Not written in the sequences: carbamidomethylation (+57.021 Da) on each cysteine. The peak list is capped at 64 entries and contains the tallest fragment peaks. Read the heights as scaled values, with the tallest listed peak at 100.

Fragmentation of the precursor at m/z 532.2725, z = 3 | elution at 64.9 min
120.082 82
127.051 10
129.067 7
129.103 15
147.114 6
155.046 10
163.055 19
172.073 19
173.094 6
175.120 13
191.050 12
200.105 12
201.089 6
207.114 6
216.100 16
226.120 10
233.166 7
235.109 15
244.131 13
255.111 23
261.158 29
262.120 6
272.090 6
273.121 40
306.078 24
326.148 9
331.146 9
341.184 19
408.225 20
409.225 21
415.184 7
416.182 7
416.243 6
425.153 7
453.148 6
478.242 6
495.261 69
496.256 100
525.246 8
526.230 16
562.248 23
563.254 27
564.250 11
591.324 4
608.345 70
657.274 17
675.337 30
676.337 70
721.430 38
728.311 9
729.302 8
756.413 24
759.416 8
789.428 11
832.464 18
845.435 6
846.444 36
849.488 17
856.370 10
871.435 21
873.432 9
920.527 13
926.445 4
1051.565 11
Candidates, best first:
1) GNTAAQ[+0.9840]MAQILSFNK [very high]
Calculated monoisotopic mass: 1593.7821 Da; Mass error: +8.5 ppm
Explained peaks:
120.082 82 imm. F
127.051 10 n/a
129.067 7 n/a
129.103 15 y1-H2O
147.114 6 y1
155.046 10 b2-NH3
163.055 19 n/a
172.073 19 b2
173.094 6 internal TA
175.120 13 n/a
191.050 12 n/a
200.105 12 internal AQ
201.089 6 internal AQ[+0.9840]
207.114 6 internal SF-CO
216.100 16 internal NT
226.120 10 n/a
233.166 7 n/a
235.109 15 internal SF
244.131 13 y2-NH3
255.111 23 b3-H2O
261.158 29 y2
262.120 6 internal FN
272.090 6 n/a
273.121 40 b3
306.078 24 n/a
326.148 9 b4-H2O
331.146 9 internal MAQ
341.184 19 n/a
408.225 20 y3
409.225 21 n/a
415.184 7 n/a
416.182 7 n/a
416.243 6 y7-H2O^2
425.153 7 n/a
453.148 6 n/a
478.242 6 n/a
495.261 69 y4
496.256 100 n/a
525.246 8 n/a
526.230 16 b6-H2O
562.248 23 n/a
563.254 27 n/a
564.250 11 n/a
591.324 4 y5-NH3
608.345 70 y5
657.274 17 b7-H2O
675.337 30 n/a
676.337 70 n/a
721.430 38 y6
728.311 9 b8-H2O
729.302 8 n/a
756.413 24 n/a
759.416 8 n/a
789.428 11 n/a
832.464 18 y7-NH3
845.435 6 n/a
846.444 36 n/a
849.488 17 y7
856.370 10 b9-H2O
871.435 21 n/a
873.432 9 n/a
920.527 13 y8
926.445 4 n/a
1051.565 11 y9

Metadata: Organism(s): Homo sapiens. Cleaved with trypsin. Precursor fragmentation: HCD.